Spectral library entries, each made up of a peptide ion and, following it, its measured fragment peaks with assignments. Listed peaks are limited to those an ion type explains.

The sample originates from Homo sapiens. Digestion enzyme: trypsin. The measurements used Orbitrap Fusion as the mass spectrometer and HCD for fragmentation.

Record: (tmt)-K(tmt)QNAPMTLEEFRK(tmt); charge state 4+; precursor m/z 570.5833
* 101.071 -> 16 "Q immonium",
* 120.081 -> 21 "F immonium",
* 230.170 -> 100 "tag ion",
* 340.226 -> 93 "y3 2+",
* 376.275 -> 77 "y1",
* 404.746 -> 20 "y4 2+",
* 415.268 -> 34 "b3 2+",
* 450.787 -> 37 "b4 2+",
* 564.833 -> 18 "b6 2+",
* 566.331 -> 33 "p-NH3 4+",
* 566.581 -> 33 "p-NH3 4+ M+1",
* 606.352 -> 13 "b7-H2O 2+",
* 615.357 -> 38 "b7 2+",
* 690.382 -> 48 "y9 2+",
* 736.423 -> 36 "b9 2+",
* 800.944 -> 54 "b10 2+"
Probability: 99%